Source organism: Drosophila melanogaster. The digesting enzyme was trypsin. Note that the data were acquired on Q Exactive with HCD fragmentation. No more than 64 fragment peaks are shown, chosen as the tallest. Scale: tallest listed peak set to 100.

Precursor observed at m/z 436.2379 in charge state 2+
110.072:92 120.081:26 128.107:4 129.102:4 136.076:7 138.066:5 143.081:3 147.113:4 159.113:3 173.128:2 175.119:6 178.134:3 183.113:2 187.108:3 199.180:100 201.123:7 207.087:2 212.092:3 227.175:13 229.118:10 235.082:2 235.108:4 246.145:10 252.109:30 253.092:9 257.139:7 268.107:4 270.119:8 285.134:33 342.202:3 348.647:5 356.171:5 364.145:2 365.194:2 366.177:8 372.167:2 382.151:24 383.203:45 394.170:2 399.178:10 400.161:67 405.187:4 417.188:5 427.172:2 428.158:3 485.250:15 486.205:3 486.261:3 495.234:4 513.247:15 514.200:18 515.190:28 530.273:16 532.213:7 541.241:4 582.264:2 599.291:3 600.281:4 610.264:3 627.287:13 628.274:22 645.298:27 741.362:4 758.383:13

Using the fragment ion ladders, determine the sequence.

Precursor record: m/z 436.2379 | charge 2+ | neutral mass 870.461 Da.

y ions in order from the C-terminus, measured from water plus a proton (19.018):
y2 246.145: +227.127 = a gap, perhaps A + R, or L/I + N, or Q + V
y3 383.203: +137.058 = H
y4 530.273: +147.070 = F
y5 645.298: +115.025 = D
y6 758.383: +113.085 = L/I
Spacing between the final y ion and MH+: 113.09 = L/I

The b ladder begins at 1.007 (a proton) and is read from the N-terminus:
b2 227.175: +226.168 = a mass that would fit L/I + L/I
b3 342.202: +115.027 = D

These singly charged ions give only part of the sequence: LLDFH<227.127>. L is written for L/I.

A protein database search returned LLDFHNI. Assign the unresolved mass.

- NI: calculated 227.127, observed 227.127
Peptide mass: 870.460 Da (calculated).

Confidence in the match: 0.99
Peak identities: immonium H = 110.07, immonium F = 120.08, a2 = 199.18, b2 = 227.18, y2-17 = 229.12, y2 = 246.15, internal HN = 252.11, internal FH-28 = 257.14, internal FH = 285.13, b3 = 342.20, y3-18 = 365.19, y3-17 = 366.18, y3 = 383.20, internal FHN = 399.18, internal DFH = 400.16, y4-17 = 513.25, internal DFHN = 514.20, y4 = 530.27, y5-18 = 627.29, y5-17 = 628.27, y5 = 645.30, y6-17 = 741.36, y6 = 758.38